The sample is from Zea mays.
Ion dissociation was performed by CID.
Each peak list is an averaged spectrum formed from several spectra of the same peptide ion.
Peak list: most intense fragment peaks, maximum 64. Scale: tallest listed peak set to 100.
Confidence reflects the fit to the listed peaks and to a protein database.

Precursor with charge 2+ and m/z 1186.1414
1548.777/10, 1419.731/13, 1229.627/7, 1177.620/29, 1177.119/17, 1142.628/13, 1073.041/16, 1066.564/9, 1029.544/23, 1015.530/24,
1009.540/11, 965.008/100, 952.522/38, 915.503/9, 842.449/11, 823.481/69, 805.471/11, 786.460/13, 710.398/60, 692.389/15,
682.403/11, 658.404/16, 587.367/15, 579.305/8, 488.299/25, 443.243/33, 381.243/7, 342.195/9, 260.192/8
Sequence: IIDTPGLIEGGYINEQAVDIIK (prob. 0.99)
Elemental formula: C107H175N25O35 | Theoretical neutral mass: 2370.2682 Da | Intensity explained: 98% | Cleavages seen: 16 of 21 | Order taken from the database: P5-L7, D19-I20, I21-K22
Fragment ions: 965.01 y18++ | 823.48 b8+ | 710.40 b7+ | 952.52 b9+ | 443.24 b4+ | 1177.62 parent-NH3++ | 488.30 y4+ | 1015.53 y19++ | 1029.54 y9+ | 1177.12 parent-H2O++ | 1073.04 y20++ | 658.40 y6+ | 692.39 b7-H2O+ | 587.37 y5+ | 786.46 y7+ | 1142.63 y10+ | 1419.73 y13+ | 805.47 b8-H2O+ | 1009.54 b10+ | 682.40 a7+ | 1548.78 y14+ | 915.50 y8+ | 342.20 b3+ | 1066.56 b11+ | 260.19 y2+ | 579.31 b6-H2O+ | 381.24 int PGLI | 1229.63 b12+